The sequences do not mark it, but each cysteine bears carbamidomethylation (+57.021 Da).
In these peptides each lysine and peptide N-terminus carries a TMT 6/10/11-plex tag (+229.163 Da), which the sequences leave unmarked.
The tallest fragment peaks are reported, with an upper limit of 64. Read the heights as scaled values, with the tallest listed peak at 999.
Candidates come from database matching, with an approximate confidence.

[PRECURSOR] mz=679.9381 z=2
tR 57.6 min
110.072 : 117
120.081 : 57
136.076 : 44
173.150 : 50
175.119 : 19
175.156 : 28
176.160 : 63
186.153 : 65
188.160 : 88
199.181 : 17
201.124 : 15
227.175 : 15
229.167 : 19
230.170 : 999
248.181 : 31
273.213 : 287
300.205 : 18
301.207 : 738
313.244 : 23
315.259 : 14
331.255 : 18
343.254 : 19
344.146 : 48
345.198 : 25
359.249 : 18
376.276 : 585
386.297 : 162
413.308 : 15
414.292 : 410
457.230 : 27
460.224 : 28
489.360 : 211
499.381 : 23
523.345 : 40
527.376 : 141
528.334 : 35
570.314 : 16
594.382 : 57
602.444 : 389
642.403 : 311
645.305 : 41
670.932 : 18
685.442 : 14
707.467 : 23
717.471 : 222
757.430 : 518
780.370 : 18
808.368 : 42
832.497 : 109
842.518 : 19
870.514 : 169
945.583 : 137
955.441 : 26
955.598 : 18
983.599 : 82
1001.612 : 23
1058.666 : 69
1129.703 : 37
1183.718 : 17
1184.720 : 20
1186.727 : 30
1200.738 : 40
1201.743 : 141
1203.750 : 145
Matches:
- AILDDLLK [near certain, 99%]
Elemental formula: C57[13C]8H113N11[15N]2O17
Calculated mass: 1357.8586 Da
Precursor mass error: +2.2 ppm
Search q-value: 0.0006
Protein match: Long-chain-fatty-acid--CoA ligase 1 (Acsl1, P41216)
Residues: 634-641
Observed mass: 1357.862 Da
Ions assigned: 230.170: intact tag | 301.207: b1 | 376.276: y1 | 757.430: b5 | 414.292: b2 | 602.444: y3 | 642.403: b4 | 273.213: a1 | 717.471: y4 | 489.360: y2 | 870.514: b6 | 386.297: a2 | 527.376: b3 | 945.583: y6 | 832.497: y5 | 983.599: b7 | 1058.666: y7 | 344.146: internal LDD | 457.230: internal ILDD | 499.381: a3 | 842.518: a6 | 359.249: y1-NH3 | 955.598: a7 | 670.932: precursor-H2O 2+ | 199.181: internal IL-CO | 227.175: internal IL

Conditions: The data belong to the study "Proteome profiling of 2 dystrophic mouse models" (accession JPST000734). The biological material was derived from Mus musculus. Sample details: strain: C57BL/6 background; material: tibialis anterior muscle; health: mixed: healthy and Duchenne muscular dystrophy models; time: 16 weeks of age; multiplexed genotypes: wild type, mdx, mdx52 (3 mice each); fraction: IEF fraction 38. enzyme=trypsin. Mass spectrometer Q Exactive, fragmentation HCD.